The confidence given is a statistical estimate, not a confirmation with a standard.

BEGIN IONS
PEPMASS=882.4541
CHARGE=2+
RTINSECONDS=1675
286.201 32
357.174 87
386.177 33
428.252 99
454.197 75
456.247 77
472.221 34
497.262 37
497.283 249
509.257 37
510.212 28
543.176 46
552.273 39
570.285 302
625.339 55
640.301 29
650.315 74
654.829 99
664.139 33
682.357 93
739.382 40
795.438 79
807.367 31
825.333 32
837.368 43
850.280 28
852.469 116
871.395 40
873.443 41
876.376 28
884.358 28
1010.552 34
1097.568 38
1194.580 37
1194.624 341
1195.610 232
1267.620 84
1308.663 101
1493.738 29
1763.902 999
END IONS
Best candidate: GDLAVNPSGTGLGQPGAPR, 0.99
Mods: none | Elemental formula: C74H122N24O26 | Theoretical neutral mass: 1762.8962 Da | Intensity explained: 77% | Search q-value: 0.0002 | Source protein: TonB-dependent receptor (CCNA_00210, A0A0H3C4Q2) | Protein positions: 775-793 | Species: Caulobacter vibrioides | Neutral mass: 1762.894 Da | Specificity: one end was not made by the enzyme
Peak annotations: 357.174 [b4], 428.252 [a5], 456.247 [b5], 497.262 [y11-NH3++], 497.283 [y5], 552.273 [b6-H2O], 570.285 [b6], 625.339 [y6], 650.315 [b7-NH3], 654.829 [y14++], 682.357 [y7], 795.438 [y8], 852.469 [y9], 873.443 [precursor-H2O++], 1010.552 [y11], 1097.568 [y12], 1194.624 [y13], 1267.620 [b14], 1308.663 [y14], 1763.902 [precursor]

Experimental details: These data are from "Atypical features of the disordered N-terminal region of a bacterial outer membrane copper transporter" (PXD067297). The biological source of the sample is Caulobacter vibrioides NA1000. Caulobacter vibrioides strains with mutated or truncated PcoB (outer membrane copper transporter) and PcoA were compared by proteomics of periplasmic/outer membrane fractions. The study asks how the PcoB N-terminal domain affects PcoA and PcoB abundance and stability. The sample: strain: NA1000; medium: PYE. Proteins were digested with trypsin. Analysis was carried out on timsTOF Pro.